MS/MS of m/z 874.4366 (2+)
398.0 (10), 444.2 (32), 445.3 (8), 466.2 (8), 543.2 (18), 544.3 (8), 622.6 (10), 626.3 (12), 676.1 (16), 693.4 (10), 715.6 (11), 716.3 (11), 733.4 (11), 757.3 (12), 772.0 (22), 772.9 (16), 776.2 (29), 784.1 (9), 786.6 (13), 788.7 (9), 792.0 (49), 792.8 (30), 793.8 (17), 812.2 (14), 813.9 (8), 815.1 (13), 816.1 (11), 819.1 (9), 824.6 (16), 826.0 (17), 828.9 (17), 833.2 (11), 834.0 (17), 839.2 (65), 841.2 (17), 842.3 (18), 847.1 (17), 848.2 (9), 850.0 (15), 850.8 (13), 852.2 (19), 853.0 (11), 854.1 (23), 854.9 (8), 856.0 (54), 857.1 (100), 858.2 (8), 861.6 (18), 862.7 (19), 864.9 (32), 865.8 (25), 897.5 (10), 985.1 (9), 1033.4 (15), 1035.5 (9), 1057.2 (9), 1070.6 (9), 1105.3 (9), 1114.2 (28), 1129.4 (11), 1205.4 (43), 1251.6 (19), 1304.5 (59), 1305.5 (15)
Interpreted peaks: y4 = 444.2, y5 +V = 543.2, y12 = 1251.6, y12^2 = 626.3, y14^2 +YV = 757.3, b3 +SFY = 398.0, b9 = 1033.4, b11 +GD = 1205.4, b12 +V = 1304.5, prec-18^2 = 864.9, y4 M+1 = 445.3, y5 M+1 = 544.3, b12 M+1 = 1305.5
Potential peptides:
1. SFYVGENHVGDVPLSK (highly likely)
Mass error: +0.5 ppm
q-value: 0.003
Measured neutral mass: 1746.859 Da

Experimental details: Protease for the digest: trypsin. Fragment ions were generated by CID. Fragment tolerance: 0.5 m/z.